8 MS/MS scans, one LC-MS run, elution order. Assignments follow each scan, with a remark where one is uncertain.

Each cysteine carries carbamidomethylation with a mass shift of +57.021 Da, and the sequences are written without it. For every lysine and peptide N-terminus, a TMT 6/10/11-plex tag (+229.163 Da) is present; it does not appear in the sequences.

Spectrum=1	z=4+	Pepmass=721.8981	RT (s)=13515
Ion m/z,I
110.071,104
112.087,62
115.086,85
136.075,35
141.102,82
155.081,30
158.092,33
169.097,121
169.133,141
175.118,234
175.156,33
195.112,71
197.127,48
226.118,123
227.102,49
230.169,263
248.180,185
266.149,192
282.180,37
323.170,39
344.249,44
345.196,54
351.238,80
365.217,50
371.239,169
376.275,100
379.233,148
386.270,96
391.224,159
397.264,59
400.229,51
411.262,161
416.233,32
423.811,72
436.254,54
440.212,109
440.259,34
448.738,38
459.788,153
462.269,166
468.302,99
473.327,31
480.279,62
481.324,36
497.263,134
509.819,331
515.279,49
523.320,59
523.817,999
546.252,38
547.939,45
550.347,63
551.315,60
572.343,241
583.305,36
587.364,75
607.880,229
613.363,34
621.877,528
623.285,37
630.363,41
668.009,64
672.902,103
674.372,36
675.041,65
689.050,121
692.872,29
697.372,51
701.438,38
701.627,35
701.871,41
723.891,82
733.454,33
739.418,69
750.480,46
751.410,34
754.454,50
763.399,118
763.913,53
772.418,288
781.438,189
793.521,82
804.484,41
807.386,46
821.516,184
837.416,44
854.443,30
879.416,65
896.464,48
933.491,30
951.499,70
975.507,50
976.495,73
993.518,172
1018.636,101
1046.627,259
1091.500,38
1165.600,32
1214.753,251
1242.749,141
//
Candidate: RPPVAAPQPVPPALTAPDGAGRS(+79.97)PVR via the M+1 peak - 99%
Calculated mass: 2882.5483 Da
Source protein: Uncharacterized protein (CHLRE_07g350350v5, A8IU61)
Measured neutral mass: 2883.563 Da (M+1 peak)
Order taken from the database: P2-A5, P11-A13, L14-A16, P17-D18, G19-S23, P24-V25
Peak annotations: 112.087 -> R-NH3 immonium, 141.102 -> int. AP-CO, 158.092 -> y1-NH3, 169.097 -> int. AP, 169.133 -> int. PV-CO, 175.118 -> y1, 195.112 -> int. PP, 197.127 -> int. PV, 226.118 -> int. PQ, 230.169 -> cleaved tag, 266.149 -> int. PPA, 282.180 -> b3-NH3++, 323.170 -> int. PQP, 365.217 -> int. PPVA, 371.239 -> y3, 379.233 -> int. PPAL, 386.270 -> b1, 391.224 -> y8-H3PO4++, 411.262 -> b6++, 436.254 -> int. PPVAA, 440.212 -> y8++, 440.259 -> y4-H3PO4, 448.738 -> y9-H3PO4++, 459.788 -> b7++, 462.269 -> int. PVPPA, 480.279 -> int. PPALT, 497.263 -> y10-H3PO4++, 523.817 -> b8++, 546.252 -> y10++, 547.939 -> y16+++, 551.315 -> int. PPALTA, 572.343 -> b9++, 583.305 -> y12-H3PO4++, 613.363 -> b10-NH3++, 621.877 -> b10++, 623.285 -> y12-H2O++, 723.891 -> y15-H3PO4++, 733.454 -> b5-NH3, 750.480 -> b5, 754.454 -> b13++, 772.418 -> y16-H3PO4++, 781.438 -> y8-H3PO4, 793.521 -> a6, 804.484 -> b6-NH3, 821.516 -> b6, 879.416 -> y8, 896.464 -> y9-H3PO4, 993.518 -> y10-H3PO4, 1018.636 -> a8, 1046.627 -> b8, 1091.500 -> y10, 1165.600 -> y12-H3PO4, 1214.753 -> a10, 1242.749 -> b10

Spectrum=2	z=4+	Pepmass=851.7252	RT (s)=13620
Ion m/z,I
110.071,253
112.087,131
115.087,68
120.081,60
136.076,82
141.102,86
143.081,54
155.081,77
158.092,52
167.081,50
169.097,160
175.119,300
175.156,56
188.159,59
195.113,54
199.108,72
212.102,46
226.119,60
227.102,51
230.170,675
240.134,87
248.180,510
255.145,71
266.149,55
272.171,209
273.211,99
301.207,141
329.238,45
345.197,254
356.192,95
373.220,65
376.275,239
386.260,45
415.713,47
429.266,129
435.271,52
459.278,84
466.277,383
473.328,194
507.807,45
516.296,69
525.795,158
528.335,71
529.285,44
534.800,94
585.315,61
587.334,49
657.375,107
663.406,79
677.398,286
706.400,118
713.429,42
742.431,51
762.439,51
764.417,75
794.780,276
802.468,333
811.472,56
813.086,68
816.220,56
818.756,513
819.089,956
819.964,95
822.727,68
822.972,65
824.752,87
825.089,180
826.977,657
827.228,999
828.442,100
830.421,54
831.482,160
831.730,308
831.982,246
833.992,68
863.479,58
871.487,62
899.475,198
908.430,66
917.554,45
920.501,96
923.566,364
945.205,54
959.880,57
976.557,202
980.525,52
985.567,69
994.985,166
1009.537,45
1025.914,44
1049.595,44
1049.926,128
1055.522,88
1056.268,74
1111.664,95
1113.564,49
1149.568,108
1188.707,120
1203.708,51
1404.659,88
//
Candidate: AQVEGGGAPKPSTPPAGRPVS(+79.97)PLLQVPTR via the M+1 peak - 85%
Calculated mass: 3401.8590 Da
Source protein: non-specific serine/threonine protein kinase (CHLRE_01g001800v5, A0A2K3E4Q7)
Measured neutral mass: 3402.872 Da (M+1 peak)
Order taken from the database: P9-K10, P11-T13, P14-R18, P19-S21, P22-L23, L24-V26, P27-T28
Peak annotations: 112.087 -> R-NH3 immonium, 158.092 -> y1-NH3, 175.119 -> y1, 226.119 -> int. GAP, 230.170 -> cleaved tag, 266.149 -> int. PPA, 273.211 -> a1, 301.207 -> b1, 356.192 -> y3-NH3, 373.220 -> y3, 429.266 -> b2, 528.335 -> b3, 657.375 -> b4, 677.398 -> b10++, 706.400 -> b18+++, 713.429 -> y6, 819.964 -> b13++, 826.977 -> p-H3PO4++++, 827.228 -> p-H3PO4++++ iso1, 828.442 -> b7, 833.992 -> y16-H3PO4++, 871.487 -> a8, 899.475 -> b8, 923.566 -> y8, 976.557 -> y19-H3PO4++, 1188.707 -> y11-H3PO4, 1203.708 -> y21-H3PO4++

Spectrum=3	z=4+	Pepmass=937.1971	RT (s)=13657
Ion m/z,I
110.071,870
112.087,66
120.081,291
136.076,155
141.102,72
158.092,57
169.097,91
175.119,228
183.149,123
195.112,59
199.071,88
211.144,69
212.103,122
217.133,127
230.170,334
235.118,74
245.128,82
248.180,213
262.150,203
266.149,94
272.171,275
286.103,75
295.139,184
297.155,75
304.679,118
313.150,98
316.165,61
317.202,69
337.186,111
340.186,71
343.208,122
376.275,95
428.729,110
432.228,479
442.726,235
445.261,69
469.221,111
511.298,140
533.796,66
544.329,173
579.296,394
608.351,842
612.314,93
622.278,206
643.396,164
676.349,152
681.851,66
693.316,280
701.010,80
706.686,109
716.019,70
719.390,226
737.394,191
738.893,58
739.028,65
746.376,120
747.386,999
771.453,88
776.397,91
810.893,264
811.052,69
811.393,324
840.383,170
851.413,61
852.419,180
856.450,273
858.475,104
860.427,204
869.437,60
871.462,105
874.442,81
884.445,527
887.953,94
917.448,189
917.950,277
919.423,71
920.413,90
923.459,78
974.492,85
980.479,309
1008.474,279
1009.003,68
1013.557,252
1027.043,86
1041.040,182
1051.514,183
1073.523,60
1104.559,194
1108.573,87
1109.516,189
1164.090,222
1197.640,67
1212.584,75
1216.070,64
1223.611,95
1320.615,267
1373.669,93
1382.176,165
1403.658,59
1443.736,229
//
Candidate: SDFPAHPIEPRPPAPGGQYT(+79.97)PNTAPFAGSSESR via the M+1 peak - 99%
Calculated mass: 3743.7572 Da
Source protein: Uncharacterized protein (CHLRE_14g613550v5, A0A2K3CXE3)
Measured neutral mass: 3744.759 Da (M+1 peak)
Order taken from the database: P7-E9, P10-R11, P12-A14, P15-Q18, Y19-T20, P21-N22, G28-E31
Peak annotations: 110.071 -> H immonium, 112.087 -> R-NH3 immonium, 120.081 -> F immonium, 136.076 -> Y immonium, 141.102 -> int. PA-CO, 158.092 -> y1-NH3, 169.097 -> int. PA, 175.119 -> y1, 183.149 -> int. PI-CO, 195.112 -> int. PP, 211.144 -> int. PI, 212.103 -> int. PN, 217.133 -> int. FP-CO, 230.170 -> cleaved tag, 235.118 -> int. HP, 245.128 -> int. FP, 262.150 -> y2, 266.149 -> int. PPA, 295.139 -> int. PNT-H2O, 313.150 -> int. PNT, 316.165 -> int. FPA, 317.202 -> b1, 340.186 -> int. PIE, 432.228 -> b2, 442.726 -> b6++, 469.221 -> y9++, 579.296 -> b3, 612.314 -> b9++, 622.278 -> y6, 676.349 -> b4, 693.316 -> y7, 719.390 -> a5, 738.893 -> b11++, 747.386 -> b5, 840.383 -> y8, 856.450 -> a6, 871.462 -> b14++, 884.445 -> b6, 919.423 -> y9-H2O, 920.413 -> y9-NH3, 1008.474 -> y10, 1041.040 -> b18++, 1109.516 -> y11, 1164.090 -> b20-H3PO4++, 1212.584 -> y24-H3PO4++, 1320.615 -> y13, 1382.176 -> y27-H3PO4++, 1403.658 -> y14-H3PO4

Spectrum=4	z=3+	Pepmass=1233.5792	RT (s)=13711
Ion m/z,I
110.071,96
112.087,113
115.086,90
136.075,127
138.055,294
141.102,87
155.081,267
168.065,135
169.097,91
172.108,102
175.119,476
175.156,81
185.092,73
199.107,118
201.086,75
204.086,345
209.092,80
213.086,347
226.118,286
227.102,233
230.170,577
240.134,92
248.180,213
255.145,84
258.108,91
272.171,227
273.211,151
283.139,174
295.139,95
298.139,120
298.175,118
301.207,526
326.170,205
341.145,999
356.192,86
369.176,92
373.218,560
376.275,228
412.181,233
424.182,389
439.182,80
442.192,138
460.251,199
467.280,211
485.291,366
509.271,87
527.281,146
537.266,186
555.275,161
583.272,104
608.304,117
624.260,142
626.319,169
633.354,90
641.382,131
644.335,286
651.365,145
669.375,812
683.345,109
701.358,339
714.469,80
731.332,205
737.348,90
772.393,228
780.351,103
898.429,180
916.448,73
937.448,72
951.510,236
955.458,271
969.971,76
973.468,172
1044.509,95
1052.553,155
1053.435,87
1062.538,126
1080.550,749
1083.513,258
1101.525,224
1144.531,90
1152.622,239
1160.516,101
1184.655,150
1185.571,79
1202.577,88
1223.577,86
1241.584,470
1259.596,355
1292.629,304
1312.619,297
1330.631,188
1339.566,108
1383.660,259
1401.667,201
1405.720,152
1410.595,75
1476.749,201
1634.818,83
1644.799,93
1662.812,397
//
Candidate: APSPSPGQEPDIAGEPGADT(+79.97)LAAGTGAGGSAGPSSPTR via the M+1 peak - 90%; else APSPSPGQEPDIAGEPGADTLAAGT(+79.97)GAGGSAGPSSPTR via the M+1 peak - 5%
The doubt is over which residue is modified.
Calculated mass: 3696.7107 Da
Source protein: Uncharacterized protein (CHLRE_10g440550v5, A0A2K3DAH4)
Measured neutral mass: 3697.716 Da (M+1 peak)
Order taken from the database: P2-S3, P4-S5, P6-Q8, P10-D11, G14-E15, P16-L21, G29-S30, P33-S34, P36-T37
Peak annotations for the first candidate: 112.087 -> R-NH3 immonium, 155.081 -> int. PG, 175.119 -> y1, 185.092 -> int. PS, 199.107 -> int. PT, 209.092 -> int. EP-H2O, 213.086 -> int. PD, 226.118 -> int. PGA, 227.102 -> int. EP, 230.170 -> cleaved tag, 258.108 -> int. QE, 273.211 -> a1, 283.139 -> int. PGQ, 301.207 -> b1, 326.170 -> int. PDI, 341.145 -> int. GEPG, 356.192 -> y3-NH3, 369.176 -> int. PSPS, 373.218 -> y3, 412.181 -> int. PGQE, 460.251 -> y4, 467.280 -> b3-H2O, 485.291 -> b3, 583.272 -> int. PDIAGE, 624.260 -> int. PGQEPD, 626.319 -> y6-H2O, 641.382 -> a5, 644.335 -> y6, 651.365 -> b5-H2O, 669.375 -> b5, 683.345 -> y7-H2O, 701.358 -> y7, 772.393 -> y8, 898.429 -> y10-H2O, 916.448 -> y10, 951.510 -> b8, 955.458 -> y11-H2O, 973.468 -> y11, 1044.509 -> y12, 1052.553 -> a9, 1062.538 -> b9-H2O, 1080.550 -> b9, 1083.513 -> y13-H2O, 1101.525 -> y13, 1202.577 -> y14, 1241.584 -> y15-H2O, 1259.596 -> y15, 1292.629 -> b11, 1312.619 -> y16-H2O, 1330.631 -> y16, 1383.660 -> y17-H2O, 1401.667 -> y17, 1405.720 -> b12, 1476.749 -> b13, 1634.818 -> a15, 1644.799 -> b15-H2O, 1662.812 -> b15

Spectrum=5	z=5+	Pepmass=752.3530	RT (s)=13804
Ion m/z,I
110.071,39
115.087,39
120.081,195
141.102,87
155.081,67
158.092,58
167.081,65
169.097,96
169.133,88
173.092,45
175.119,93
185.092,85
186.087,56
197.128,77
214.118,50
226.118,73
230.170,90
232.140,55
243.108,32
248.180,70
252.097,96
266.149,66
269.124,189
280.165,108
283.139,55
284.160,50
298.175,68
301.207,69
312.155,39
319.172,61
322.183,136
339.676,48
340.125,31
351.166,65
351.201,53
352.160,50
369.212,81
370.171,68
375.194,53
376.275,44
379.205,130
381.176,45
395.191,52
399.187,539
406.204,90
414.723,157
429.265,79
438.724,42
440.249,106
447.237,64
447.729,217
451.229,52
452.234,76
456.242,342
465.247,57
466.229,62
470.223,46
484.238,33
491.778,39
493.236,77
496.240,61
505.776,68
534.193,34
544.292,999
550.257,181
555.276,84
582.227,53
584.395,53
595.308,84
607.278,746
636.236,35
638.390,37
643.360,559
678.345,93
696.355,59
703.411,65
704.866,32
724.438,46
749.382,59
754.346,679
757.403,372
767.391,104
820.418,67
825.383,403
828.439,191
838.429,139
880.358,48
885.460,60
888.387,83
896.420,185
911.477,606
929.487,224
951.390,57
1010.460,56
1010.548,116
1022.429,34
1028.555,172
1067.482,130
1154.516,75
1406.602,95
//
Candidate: AGADVNATVPS(+79.97)VDPVTAAPAGGSSSNSGNAAFGGSSSGR via the M+1 peak - 70%; else AGADVNATVPSVDPVTAAPAGGSS(+79.97)SNSGNAAFGGSSSGR via the M+1 peak - 5%; else AGADVNATVPSVDPVTAAPAGGSSS(+79.97)NSGNAAFGGSSSGR via the M+1 peak - 5%; else AGADVNATVPSVDPVTAAPAGGS(+79.97)SSNSGNAAFGGSSSGR via the M+1 peak - 5%
The doubt is over which residue is modified.
Source protein: Uncharacterized protein (CHLRE_04g215250v5, A0A2K3DTS5)
Measured neutral mass: 3756.729 Da (M+1 peak)
Peak annotations for the first candidate: 120.081 -> F immonium, 141.102 -> int. AP-CO, 155.081 -> int. AT-H2O, 158.092 -> y1-NH3, 169.097 -> int. AP, 169.133 -> int. VP-CO, 173.092 -> int. AT, 175.119 -> y1, 186.087 -> int. NA, 197.128 -> int. VP, 214.118 -> int. VN, 226.118 -> int. PAG, 230.170 -> cleaved tag, 232.140 -> y2, 243.108 -> int. GNA, 280.165 -> int. TVP-H2O, 283.139 -> int. PAGG, 298.175 -> int. TVP, 301.207 -> b1, 312.155 -> int. VDP, 319.172 -> y3, 369.212 -> int. ATVP, 370.171 -> int. PAGGS, 406.204 -> y4, 429.265 -> b3, 440.249 -> int. PVTAA, 493.236 -> y5, 544.292 -> b4, 550.257 -> y6, 607.278 -> y7, 643.360 -> b5, 754.346 -> y8, 757.403 -> b6, 825.383 -> y9, 828.439 -> b7, 896.420 -> y10, 911.477 -> b8-H2O, 929.487 -> b8, 1010.460 -> y11, 1010.548 -> b9-H2O, 1028.555 -> b9, 1067.482 -> y12, 1154.516 -> y13

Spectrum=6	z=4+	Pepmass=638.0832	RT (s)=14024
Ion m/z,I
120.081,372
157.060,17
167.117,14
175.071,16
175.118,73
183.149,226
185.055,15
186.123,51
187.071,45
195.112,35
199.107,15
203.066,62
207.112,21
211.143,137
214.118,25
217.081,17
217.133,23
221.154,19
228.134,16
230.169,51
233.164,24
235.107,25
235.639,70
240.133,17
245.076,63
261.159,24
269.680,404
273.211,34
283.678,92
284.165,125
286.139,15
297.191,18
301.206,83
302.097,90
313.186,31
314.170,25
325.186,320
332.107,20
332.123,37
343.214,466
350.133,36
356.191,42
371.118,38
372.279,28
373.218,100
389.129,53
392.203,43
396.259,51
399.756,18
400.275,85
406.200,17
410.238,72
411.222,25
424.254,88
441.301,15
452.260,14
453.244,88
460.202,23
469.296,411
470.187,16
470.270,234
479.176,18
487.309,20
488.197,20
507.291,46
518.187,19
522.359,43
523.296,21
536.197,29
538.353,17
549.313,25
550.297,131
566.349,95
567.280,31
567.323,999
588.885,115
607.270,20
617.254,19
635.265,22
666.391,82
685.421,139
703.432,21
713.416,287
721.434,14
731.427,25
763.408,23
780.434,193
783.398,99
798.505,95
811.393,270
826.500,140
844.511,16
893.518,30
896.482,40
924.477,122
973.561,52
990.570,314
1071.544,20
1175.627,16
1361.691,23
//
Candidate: AVS(+79.97)PFIFSDEGVPINVPPPTR via the M+1 peak - 99%
Calculated mass: 2547.2977 Da
Source protein: Uncharacterized protein (CHLRE_15g639100v5, A0A2K3CWR1)
Measured neutral mass: 2548.304 Da (M+1 peak)
Order taken from the database: S3-F5, S8-V12, P19-T20
Peak annotations: 120.081 -> F immonium, 167.117 -> int. PP-CO, 175.071 -> int. SD-CO, 175.118 -> y1, 183.149 -> int. PI-CO, 185.055 -> int. SD-H2O, 186.123 -> int. NV-CO, 187.071 -> int. EG, 195.112 -> int. PP, 199.107 -> int. PT, 203.066 -> int. SD, 207.112 -> int. FS-CO, 211.143 -> int. PI, 214.118 -> int. NV, 217.081 -> int. DE-CO, 228.134 -> int. IN, 230.169 -> cleaved tag, 233.164 -> int. FI-CO, 235.107 -> int. FS, 235.639 -> y4++, 245.076 -> int. DE, 261.159 -> int. FI, 273.211 -> a1, 284.165 -> y5++, 286.139 -> int. EGV, 301.206 -> b1, 302.097 -> int. DEG, 325.186 -> y6-NH3++, 332.107 -> int. SDE, 332.123 -> int. FSD-H2O, 350.133 -> int. FSD, 356.191 -> y3-NH3, 372.279 -> a2, 373.218 -> y3, 389.129 -> int. SDEG, 400.275 -> b2, 424.254 -> int. VPIN, 452.260 -> y4-H2O, 453.244 -> y4-NH3, 469.296 -> b3-H3PO4, 470.270 -> y4, 479.176 -> int. FSDE, 549.313 -> y5-H2O, 550.297 -> y5-NH3, 566.349 -> b4-H3PO4, 567.323 -> y5, 666.391 -> y6, 713.416 -> b5-H3PO4, 763.408 -> y7-NH3, 780.434 -> y7, 783.398 -> a5, 811.393 -> b5, 826.500 -> b6-H3PO4, 893.518 -> y8, 896.482 -> a6, 924.477 -> b6, 973.561 -> b7-H3PO4, 990.570 -> y9, 1071.544 -> b7, 1175.627 -> b9-H3PO4, 1361.691 -> b11-H3PO4

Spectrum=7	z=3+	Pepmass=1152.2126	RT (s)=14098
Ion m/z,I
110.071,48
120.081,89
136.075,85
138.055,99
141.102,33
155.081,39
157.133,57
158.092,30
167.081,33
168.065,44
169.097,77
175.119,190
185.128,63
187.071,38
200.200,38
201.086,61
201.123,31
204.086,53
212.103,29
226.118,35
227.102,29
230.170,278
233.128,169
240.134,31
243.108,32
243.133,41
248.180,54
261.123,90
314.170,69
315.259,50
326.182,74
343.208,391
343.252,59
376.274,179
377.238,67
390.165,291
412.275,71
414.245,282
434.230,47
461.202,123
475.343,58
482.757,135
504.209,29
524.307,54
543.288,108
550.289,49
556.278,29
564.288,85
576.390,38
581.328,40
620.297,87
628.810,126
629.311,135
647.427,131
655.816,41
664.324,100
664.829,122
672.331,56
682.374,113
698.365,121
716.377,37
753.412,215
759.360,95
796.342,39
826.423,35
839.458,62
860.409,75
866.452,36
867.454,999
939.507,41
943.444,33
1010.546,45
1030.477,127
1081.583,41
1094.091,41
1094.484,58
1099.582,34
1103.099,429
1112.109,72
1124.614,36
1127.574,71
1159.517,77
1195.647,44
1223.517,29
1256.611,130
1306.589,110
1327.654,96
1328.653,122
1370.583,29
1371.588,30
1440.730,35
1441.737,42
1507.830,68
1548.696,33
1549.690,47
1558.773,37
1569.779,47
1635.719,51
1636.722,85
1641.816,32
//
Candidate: FFGTANPYEALEALSNQFESM(+15.99)TSEEAPAR via the M+2 peak - 95%
Calculated mass: 3451.6081 Da
Measured neutral mass: 3453.616 Da (M+2 peak)
Order taken from the database: P7-Y8, A13-Q17, S20-M21, P27-A28
Peak annotations: 120.081 -> F immonium, 136.075 -> Y immonium, 158.092 -> y1-NH3, 175.119 -> y1, 230.170 -> cleaved tag, 240.134 -> int. APA, 314.170 -> int. EAL, 326.182 -> y3-NH3, 343.208 -> y3, 377.238 -> b1, 390.165 -> int. PYE, 414.245 -> y4, 461.202 -> int. PYEA, 504.209 -> int. NPYE, 524.307 -> b2, 543.288 -> y5, 581.328 -> b3, 672.331 -> y6, 682.374 -> b4, 753.412 -> b5, 759.360 -> y7, 839.458 -> a6, 860.409 -> y8, 867.454 -> b6, 943.444 -> y9-CH4SO, 1030.477 -> y10-CH4SO, 1094.484 -> y10, 1099.582 -> a8, 1127.574 -> b8, 1159.517 -> y11-CH4SO, 1223.517 -> y11, 1256.611 -> b9, 1306.589 -> y12-CH4SO, 1327.654 -> b10, 1328.653 -> b10 iso1, 1370.583 -> y12, 1371.588 -> y12 iso1, 1440.730 -> b11, 1441.737 -> b11 iso1, 1548.696 -> y14-CH4SO, 1549.690 -> y14-CH4SO iso1, 1569.779 -> b12, 1635.719 -> y15-CH4SO, 1636.722 -> y15-CH4SO iso1

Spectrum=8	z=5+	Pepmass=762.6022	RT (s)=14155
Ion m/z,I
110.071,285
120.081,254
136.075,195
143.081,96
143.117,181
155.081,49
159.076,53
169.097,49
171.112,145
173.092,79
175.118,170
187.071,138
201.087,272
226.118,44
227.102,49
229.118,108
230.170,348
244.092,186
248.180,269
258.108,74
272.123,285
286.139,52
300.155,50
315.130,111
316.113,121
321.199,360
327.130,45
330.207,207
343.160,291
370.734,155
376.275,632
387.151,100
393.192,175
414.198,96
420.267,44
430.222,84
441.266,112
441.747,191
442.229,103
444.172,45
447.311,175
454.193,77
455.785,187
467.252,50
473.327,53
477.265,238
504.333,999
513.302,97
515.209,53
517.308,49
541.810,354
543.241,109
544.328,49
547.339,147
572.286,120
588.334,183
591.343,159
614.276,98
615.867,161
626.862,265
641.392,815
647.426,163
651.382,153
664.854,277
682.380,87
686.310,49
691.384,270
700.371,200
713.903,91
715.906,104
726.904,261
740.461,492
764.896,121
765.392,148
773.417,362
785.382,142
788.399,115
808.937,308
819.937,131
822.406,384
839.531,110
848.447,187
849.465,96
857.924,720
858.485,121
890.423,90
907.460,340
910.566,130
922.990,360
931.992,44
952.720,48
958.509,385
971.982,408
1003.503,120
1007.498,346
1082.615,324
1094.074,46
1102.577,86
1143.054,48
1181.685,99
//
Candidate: AAS(+79.97)FVADKAEDAVEAVGDAAEAVGDAVVHGAK via the M+1 peak - 90%
Calculated mass: 3806.9336 Da
Source protein: Uncharacterized protein (CHLRE_14g632350v5, A0A2K3CYS9)
Measured neutral mass: 3807.975 Da (M+1 peak)
Order taken from the database: A1-F4, A6-K8
Peak annotations: 110.071 -> H immonium, 120.081 -> F immonium, 143.081 -> int. AA, 143.117 -> int. VA-CO, 159.076 -> int. AD-CO, 171.112 -> int. VA, 173.092 -> int. AE-CO, 187.071 -> int. AD, 201.087 -> int. AE, 229.118 -> int. VE, 230.170 -> cleaved tag, 244.092 -> int. GDA, 258.108 -> int. DAA, 272.123 -> int. VGD, 286.139 -> int. VAD, 300.155 -> int. AVE, 315.130 -> int. GDAA, 316.113 -> int. AED, 321.199 -> y4++, 343.160 -> int. AVGD, 370.734 -> y5++, 376.275 -> y1, 387.151 -> int. AEDA, 420.267 -> y6++, 441.266 -> b3-H3PO4, 447.311 -> y2, 455.785 -> y7++, 504.333 -> y3, 513.302 -> y8++, 541.810 -> y9++, 544.328 -> int. ADK, 588.334 -> b4-H3PO4, 591.343 -> y10++, 615.867 -> b8-H3PO4++, 626.862 -> y11++, 641.392 -> y4, 651.382 -> b9-H3PO4++, 664.854 -> b8++, 682.380 -> y12-H2O++, 686.310 -> b4, 691.384 -> y12++, 700.371 -> b9++, 715.906 -> b10-H3PO4++, 726.904 -> y13++, 740.461 -> y5, 764.896 -> b10++, 765.392 -> b10++ iso1, 773.417 -> b11-H3PO4++, 785.382 -> b5, 808.937 -> b12-H3PO4++, 819.937 -> y15++, 822.406 -> b11++, 839.531 -> y6, 848.447 -> y16++, 857.924 -> b12++, 907.460 -> b13++, 910.566 -> y7, 922.990 -> b14-H3PO4++, 958.509 -> b15-H3PO4++, 971.982 -> b14++, 1007.498 -> b15++, 1082.615 -> y9, 1094.074 -> b18-H3PO4++, 1143.054 -> b18++, 1181.685 -> y10

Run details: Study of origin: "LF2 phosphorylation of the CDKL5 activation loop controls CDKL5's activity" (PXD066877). In terms of species, the sample is from Chlamydomonas reinhardtii. Flagella proteins separated by SDS-PAGE, in-gel trypsin digestion, TMT 6-plex labelling, high-pH reversed-phase fractionation (8 fractions) or Fe-NTA phosphopeptide enrichment; nanoLC C18 on Q Exactive Plus or Orbitrap Fusion. Experimental condition: method: TMT 6-plex, Q Exactive Plus. The proteins underwent trypsin digestion. Ion dissociation was performed by HCD.